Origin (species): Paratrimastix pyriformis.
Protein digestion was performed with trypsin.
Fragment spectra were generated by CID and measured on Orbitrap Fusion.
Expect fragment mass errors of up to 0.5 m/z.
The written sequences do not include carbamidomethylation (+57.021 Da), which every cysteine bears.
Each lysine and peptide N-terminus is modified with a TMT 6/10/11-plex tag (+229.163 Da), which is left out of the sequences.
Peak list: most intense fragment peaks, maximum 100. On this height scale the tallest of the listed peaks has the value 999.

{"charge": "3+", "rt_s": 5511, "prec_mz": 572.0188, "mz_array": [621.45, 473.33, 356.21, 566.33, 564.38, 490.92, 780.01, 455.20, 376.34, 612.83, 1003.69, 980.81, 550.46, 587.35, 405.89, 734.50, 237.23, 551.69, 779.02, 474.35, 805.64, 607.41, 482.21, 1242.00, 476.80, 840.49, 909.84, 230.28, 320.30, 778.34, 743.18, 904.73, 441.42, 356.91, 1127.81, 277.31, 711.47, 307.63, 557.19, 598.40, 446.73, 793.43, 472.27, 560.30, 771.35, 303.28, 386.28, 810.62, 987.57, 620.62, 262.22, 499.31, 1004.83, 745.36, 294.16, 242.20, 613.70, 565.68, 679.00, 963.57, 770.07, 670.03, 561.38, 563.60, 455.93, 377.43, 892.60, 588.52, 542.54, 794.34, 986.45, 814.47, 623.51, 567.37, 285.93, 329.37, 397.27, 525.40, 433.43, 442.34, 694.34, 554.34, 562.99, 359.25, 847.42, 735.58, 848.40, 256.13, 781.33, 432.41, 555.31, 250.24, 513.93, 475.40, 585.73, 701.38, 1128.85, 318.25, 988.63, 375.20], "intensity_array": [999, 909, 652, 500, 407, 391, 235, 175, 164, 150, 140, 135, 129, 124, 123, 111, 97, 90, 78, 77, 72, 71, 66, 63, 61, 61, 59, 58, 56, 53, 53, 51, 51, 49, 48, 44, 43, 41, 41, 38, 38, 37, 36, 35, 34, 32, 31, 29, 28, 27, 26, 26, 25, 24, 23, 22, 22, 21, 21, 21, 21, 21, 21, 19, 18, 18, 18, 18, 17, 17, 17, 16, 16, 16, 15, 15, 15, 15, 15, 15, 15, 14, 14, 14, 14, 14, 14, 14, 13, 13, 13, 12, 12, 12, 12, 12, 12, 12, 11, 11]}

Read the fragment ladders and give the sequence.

With m/z 572.0188 and charge 3+, the precursor has a neutral mass of 1713.035 Da.

y ions: C-terminus first, starting mass water plus a proton (19.018):
y1 376.34: +357.32 = K(+229.16)
y2 473.33: +96.99 = P
y3 587.35: +114.02 = N
y4 734.50: +147.15 = F
y5 805.64: +71.14 = A
y6 904.73: +99.09 = V
y7 1003.69: +98.96 = V
What is left from the last y ion to MH+: 710.35 = an open gap

The b series is read from the N-terminus and starts from a proton (1.007):
b2 499.31: +498.30 = perhaps L/I + R, after taking off the terminal +229.16 (order unknown)
b4 711.47: +212.16 = perhaps D + P, or L/I + V (order unknown)
b5 810.62: +99.15 = V
b7 980.81: +170.19 = perhaps A + V, or G + L/I (order unknown)
b8 1127.81: +147.00 = F
Spacing between the final b ion and MH+ minus water: 568.22 = an open gap

Reading, N- to C-terminus: <gap 498.30><gap 212.16>VVAFNPK (unresolved stretches are given as masses).

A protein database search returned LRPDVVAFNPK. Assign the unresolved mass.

498.30 Da is [+229.1629]-LR, whose residues add up to 498.348.
212.16 Da is PD, whose residues add up to 212.080.
Peptide mass: 1713.034 Da (calculated).

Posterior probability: 0.99
Peak labels: 376.34 [y1] | 473.33 [y2] | 237.23 [y2^2+] | 587.35 [y3] | 734.50 [y4] | 805.64 [y5] | 904.73 [y6] | 1003.69 [y7] | 499.31 [b2] | 711.47 [b4] | 356.21 [b4^2+] | 810.62 [b5] | 405.89 [b5^2+] | 980.81 [b7] | 490.92 [b7^2+] | 1127.81 [b8] | 564.38 [b8^2+] | 621.45 [b9^2+] | 670.03 [b10^2+] | 455.20 [b6^2+ or y2-H2O] | 612.83 [b9-H2O^2+ or b9-NH3^2+] | 566.33 [prec-H2O^3+] | 377.43 [y1 13C] | 474.35 [y2 13C] | 588.52 [y3 13C] | 735.58 [y4 13C] | 1004.83 [y7 13C] | 1128.85 [b8 13C]